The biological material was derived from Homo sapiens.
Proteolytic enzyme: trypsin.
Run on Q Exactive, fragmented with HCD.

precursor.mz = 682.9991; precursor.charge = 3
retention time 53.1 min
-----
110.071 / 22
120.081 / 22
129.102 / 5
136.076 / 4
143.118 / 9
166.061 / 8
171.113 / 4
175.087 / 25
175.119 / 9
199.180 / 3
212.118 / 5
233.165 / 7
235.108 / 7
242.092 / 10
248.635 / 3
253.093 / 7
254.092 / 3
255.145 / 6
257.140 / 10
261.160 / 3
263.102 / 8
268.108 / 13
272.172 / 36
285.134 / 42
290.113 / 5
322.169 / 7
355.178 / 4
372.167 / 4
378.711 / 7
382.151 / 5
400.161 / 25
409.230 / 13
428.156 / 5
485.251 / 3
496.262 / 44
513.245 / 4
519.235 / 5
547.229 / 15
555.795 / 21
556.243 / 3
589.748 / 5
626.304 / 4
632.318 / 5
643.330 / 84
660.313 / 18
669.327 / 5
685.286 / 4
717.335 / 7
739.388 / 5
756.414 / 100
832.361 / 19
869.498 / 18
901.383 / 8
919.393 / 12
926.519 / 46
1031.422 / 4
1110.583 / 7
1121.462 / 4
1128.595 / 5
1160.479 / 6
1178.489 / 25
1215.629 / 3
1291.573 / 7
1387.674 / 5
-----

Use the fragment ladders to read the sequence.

The neutral mass is 2045.975 Da for the 3+ precursor at m/z 682.9991.

y ladder from the C-terminus, baseline water + proton = 19.018:
y1 175.119: +156.101 = R
y2 272.172: +97.053 = P
y3 409.230: +137.058 = H
y4 496.262: +87.032 = S
y5 643.330: +147.068 = F
y6 756.414: +113.084 = L/I
y7 869.498: +113.084 = L/I
y8 926.519: +57.021 = G
y 1128.595: +202.076 = a gap that may be A + M, or D + S, or T + T (this step gives no order)
y 1215.629: +87.034 = S
y 1387.674: +172.045 = a gap that may be D + G (this step gives no order)
Delta (MH+ - last y): 659.31 = an unread stretch

b-ion series, N-terminus onward, starting at 1.007 (a proton):
b2 285.134: +284.127 = a gap that may be F + H (this step gives no order)
b3 400.161: +115.027 = D
b4 547.229: +147.068 = F
b5 660.313: +113.084 = L/I
b6 717.335: +57.022 = G
b7 832.361: +115.026 = D
b8 919.393: +87.032 = S
b 1121.462: +202.069 = a gap that may be A + M, or D + S (this step gives no order)
b 1178.489: +57.027 = G
b 1291.573: +113.084 = L/I

Reading, N- to C-terminus: <gap 284.127>DFLGDS<gap 202.069>GLLFSHPR (unresolved stretches are given as masses). Each L may be isoleucine.

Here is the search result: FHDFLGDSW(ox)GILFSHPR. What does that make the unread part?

FH weighs 284.127, for the gap of 284.127.
W(ox) weighs 202.074, for the gap of 202.069.
Its calculated mass is 2045.975 Da, and the precursor gives 2045.975.

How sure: probable
Ion assignments: 110.071 (Imm-H), 120.081 (Imm-F), 143.118 (internal LG-28), 171.113 (internal LG), 175.119 (y1), 233.165 (internal FL-28), 235.108 (internal FS), 248.635 (y4(2+)), 253.093 (internal HD), 255.145 (y2-17), 257.140 (a2), 261.160 (internal FL), 263.102 (internal DF), 272.172 (y2), 285.134 (b2), 290.113 (internal SW(ox)), 322.169 (y5(2+)), 372.167 (a3), 378.711 (y6(2+)), 382.151 (b3-18), 400.161 (b3), 409.230 (y3), 485.251 (internal LFSH), 496.262 (y4), 513.245 (internal HDFL), 519.235 (a4), 547.229 (b4), 555.795 (y9-18(2+)), 589.748 (b10(2+)), 626.304 (y5-17), 632.318 (a5), 643.330 (y5), 660.313 (b5), 717.335 (b6), 739.388 (y6-17), 756.414 (y6), 832.361 (b7), 869.498 (y7), 901.383 (b8-18), 919.393 (b8), 926.519 (y8), 1110.583 (y9-18), 1121.462 (b9), 1128.595 (y9), 1160.479 (b10-18), 1178.489 (b10), 1215.629 (y10), 1291.573 (b11), 1387.674 (y12)